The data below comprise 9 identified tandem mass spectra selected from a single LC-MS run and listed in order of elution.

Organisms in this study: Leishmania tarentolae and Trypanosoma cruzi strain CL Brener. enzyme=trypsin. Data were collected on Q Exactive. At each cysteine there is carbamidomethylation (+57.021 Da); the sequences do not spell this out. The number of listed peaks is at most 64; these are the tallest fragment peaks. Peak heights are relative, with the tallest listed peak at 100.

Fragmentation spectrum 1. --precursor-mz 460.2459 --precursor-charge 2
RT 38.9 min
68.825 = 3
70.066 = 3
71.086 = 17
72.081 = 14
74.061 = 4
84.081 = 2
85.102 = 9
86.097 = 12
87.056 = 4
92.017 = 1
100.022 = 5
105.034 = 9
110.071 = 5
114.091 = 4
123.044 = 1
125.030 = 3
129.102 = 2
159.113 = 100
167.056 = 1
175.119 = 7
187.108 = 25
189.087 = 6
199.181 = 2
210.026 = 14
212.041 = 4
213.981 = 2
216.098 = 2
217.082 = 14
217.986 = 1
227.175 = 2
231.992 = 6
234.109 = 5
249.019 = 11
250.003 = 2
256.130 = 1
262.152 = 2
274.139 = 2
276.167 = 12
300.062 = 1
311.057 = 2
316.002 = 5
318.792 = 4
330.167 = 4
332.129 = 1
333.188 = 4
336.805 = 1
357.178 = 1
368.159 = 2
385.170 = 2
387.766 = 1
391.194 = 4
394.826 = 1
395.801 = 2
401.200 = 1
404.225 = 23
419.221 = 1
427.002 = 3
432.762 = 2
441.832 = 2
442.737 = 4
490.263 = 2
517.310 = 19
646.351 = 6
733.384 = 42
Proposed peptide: SVSEIAASR [99%]
Annotation: 72.081 Imm-V, 86.097 Imm-L/I, 159.113 a2, 175.119 y1, 187.108 b2, 189.087 internal-SE-CO, 217.082 internal-SE, 256.130 b3-H2O, 262.152 y2, 274.139 b3, 330.167 internal-SEI, 333.188 y3, 385.170 b4-H2O, 401.200 internal-SEIA, 404.225 y4, 517.310 y5, 646.351 y6, 733.384 y7

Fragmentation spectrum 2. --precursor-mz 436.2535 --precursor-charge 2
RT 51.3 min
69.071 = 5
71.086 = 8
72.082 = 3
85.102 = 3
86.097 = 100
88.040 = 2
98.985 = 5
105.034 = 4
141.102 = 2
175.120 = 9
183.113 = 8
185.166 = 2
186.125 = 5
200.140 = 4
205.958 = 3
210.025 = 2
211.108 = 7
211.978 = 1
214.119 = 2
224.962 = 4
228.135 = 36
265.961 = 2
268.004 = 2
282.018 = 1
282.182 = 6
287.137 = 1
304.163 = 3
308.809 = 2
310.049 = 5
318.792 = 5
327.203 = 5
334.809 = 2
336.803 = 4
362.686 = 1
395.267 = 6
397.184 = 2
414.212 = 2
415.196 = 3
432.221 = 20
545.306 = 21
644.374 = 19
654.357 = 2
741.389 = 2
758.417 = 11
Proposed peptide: INVIQER [99%]
Annotation: 72.082 Imm-V, 86.097 Imm-L/I, 175.120 y1, 186.125 internal-NV-CO, 200.140 a2, 211.108 b2-NH3, 214.119 internal-NV, 228.135 b2, 287.137 y2-NH3, 304.163 y2, 327.203 b3, 414.212 y3-H2O, 415.196 y3-NH3, 432.221 y3, 545.306 y4, 644.374 y5, 741.389 y6-NH3, 758.417 y6

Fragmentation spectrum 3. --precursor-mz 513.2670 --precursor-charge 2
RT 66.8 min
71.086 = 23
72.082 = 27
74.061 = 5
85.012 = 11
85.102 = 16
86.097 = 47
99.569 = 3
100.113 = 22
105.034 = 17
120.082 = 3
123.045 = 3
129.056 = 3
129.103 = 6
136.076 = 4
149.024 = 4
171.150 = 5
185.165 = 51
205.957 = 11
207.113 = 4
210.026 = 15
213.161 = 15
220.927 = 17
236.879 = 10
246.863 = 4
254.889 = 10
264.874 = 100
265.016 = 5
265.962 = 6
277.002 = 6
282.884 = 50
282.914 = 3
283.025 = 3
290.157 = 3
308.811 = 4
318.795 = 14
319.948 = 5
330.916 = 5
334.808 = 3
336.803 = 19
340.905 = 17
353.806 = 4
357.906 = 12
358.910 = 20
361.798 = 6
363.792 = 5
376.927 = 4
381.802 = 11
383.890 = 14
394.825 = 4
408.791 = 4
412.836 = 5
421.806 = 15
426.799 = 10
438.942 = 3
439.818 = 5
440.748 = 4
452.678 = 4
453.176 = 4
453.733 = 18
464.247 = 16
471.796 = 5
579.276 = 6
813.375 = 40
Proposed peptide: LVSFDTTSR [90%]
Annotation: 72.082 Imm-V, 74.061 Imm-T, 86.097 Imm-L/I, 120.082 Imm-F, 185.165 a2, 213.161 b2, 464.247 y4, 579.276 y5, 813.375 y7

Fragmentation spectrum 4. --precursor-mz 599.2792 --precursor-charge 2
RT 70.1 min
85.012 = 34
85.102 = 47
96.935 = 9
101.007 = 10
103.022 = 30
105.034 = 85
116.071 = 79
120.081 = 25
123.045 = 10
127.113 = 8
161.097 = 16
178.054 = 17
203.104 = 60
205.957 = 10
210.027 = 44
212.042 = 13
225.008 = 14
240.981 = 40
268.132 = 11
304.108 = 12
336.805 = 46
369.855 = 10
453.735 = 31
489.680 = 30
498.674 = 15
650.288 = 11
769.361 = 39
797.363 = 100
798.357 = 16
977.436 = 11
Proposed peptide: YRDGSAFPTSP [90%]
Annotation: 116.071 y1, 120.081 Imm-F, 203.104 y2, 650.288 b6, 769.361 a7, 797.363 b7, 977.436 b9-H2O

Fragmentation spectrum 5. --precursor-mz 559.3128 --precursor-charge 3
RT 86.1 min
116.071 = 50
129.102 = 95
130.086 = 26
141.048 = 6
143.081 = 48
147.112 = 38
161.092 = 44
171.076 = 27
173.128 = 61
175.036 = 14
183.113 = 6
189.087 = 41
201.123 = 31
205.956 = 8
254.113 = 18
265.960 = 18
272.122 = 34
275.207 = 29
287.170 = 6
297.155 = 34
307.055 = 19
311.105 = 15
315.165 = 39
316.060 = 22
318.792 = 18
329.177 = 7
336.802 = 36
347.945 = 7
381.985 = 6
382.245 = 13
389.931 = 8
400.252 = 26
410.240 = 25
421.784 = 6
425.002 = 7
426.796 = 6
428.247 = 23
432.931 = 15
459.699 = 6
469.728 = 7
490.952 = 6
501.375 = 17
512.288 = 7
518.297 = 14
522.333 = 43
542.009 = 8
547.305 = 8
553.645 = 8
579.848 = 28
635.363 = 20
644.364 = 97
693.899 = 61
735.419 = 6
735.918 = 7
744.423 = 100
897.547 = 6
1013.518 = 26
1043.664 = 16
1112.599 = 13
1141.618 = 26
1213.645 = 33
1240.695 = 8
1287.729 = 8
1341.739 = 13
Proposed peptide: STTVEDGTLRDILKK [99%]
Annotation: 129.102 y1-H2O, 130.086 y1-NH3, 147.112 y1, 161.092 a2, 171.076 b2-H2O, 173.128 internal-TV-CO, 183.113 internal-TV-H2O, 189.087 b2, 201.123 internal-TV, 272.122 b3-H2O, 275.207 y2, 501.375 y4, 522.333 y9²⁺, 579.848 y10²⁺, 635.363 y11-H2O²⁺, 644.364 y11²⁺, 693.899 y12²⁺, 735.419 y13-H2O²⁺, 735.918 y13-H2O²⁺ M+1, 744.423 y13²⁺, 1043.664 y9, 1287.729 y11

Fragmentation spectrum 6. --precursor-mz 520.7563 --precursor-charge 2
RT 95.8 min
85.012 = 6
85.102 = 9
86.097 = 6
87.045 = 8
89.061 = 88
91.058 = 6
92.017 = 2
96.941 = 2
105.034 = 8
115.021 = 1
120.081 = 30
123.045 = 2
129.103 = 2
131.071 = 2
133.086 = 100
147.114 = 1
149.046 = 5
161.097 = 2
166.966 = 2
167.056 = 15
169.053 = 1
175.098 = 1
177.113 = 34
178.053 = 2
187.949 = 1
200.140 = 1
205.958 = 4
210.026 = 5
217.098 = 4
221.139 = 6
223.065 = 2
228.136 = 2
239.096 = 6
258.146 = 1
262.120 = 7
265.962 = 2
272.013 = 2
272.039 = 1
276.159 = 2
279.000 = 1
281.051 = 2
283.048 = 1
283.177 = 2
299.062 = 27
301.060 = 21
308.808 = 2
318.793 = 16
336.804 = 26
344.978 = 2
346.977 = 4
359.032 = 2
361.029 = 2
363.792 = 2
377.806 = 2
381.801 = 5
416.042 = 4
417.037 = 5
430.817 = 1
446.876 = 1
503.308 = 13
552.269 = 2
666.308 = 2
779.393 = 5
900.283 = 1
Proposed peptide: FNLNFEEK [90%]
Annotation: 86.097 Imm-L/I, 120.081 Imm-F, 129.103 y1-H2O, 147.114 y1, 258.146 y2-H2O, 262.120 b2, 276.159 y2, 552.269 y4, 666.308 y5, 779.393 y6

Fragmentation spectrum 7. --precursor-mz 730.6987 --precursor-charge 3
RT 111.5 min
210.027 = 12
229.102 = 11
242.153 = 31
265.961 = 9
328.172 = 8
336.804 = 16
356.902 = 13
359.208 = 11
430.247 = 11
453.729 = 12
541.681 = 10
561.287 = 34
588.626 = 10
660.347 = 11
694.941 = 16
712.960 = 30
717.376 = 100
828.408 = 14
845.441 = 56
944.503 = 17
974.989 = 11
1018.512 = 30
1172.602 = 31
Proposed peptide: LQGGSDKQGFPMVQGVMAPSR [90%]
Annotation: 229.102 internal-PM, 242.153 b2, 328.172 internal-PMV, 359.208 y3, 430.247 y4, 561.287 y5, 660.347 y6, 717.376 y7, 828.408 y8-NH3, 845.441 y8, 944.503 y9, 974.989 y19²⁺, 1018.512 b10, 1172.602 y11

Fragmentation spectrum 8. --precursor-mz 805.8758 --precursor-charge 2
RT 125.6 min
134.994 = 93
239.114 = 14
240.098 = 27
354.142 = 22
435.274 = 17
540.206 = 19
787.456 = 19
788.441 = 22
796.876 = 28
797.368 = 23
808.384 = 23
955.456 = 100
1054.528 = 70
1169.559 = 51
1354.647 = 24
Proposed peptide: QQNADVFEEDIFR [99%]
Annotation: 239.114 b2-H2O, 240.098 b2-NH3, 354.142 b3-NH3, 435.274 y3, 540.206 b5-NH3, 796.876 precursor-H2O²⁺, 797.368 precursor-NH3²⁺, 808.384 y6, 955.456 y7, 1054.528 y8, 1169.559 y9, 1354.647 y11

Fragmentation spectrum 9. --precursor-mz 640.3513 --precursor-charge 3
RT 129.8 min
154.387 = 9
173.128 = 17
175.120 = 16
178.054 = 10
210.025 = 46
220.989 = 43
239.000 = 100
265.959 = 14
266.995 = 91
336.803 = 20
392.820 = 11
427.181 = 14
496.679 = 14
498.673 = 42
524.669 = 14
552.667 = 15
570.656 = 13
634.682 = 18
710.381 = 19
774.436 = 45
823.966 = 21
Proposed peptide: NGTVKQFEITEEVLRR [90%]
Annotation: 175.120 y1, 634.682 precursor-NH3³⁺, 710.381 y11²⁺, 774.436 y12²⁺, 823.966 y13²⁺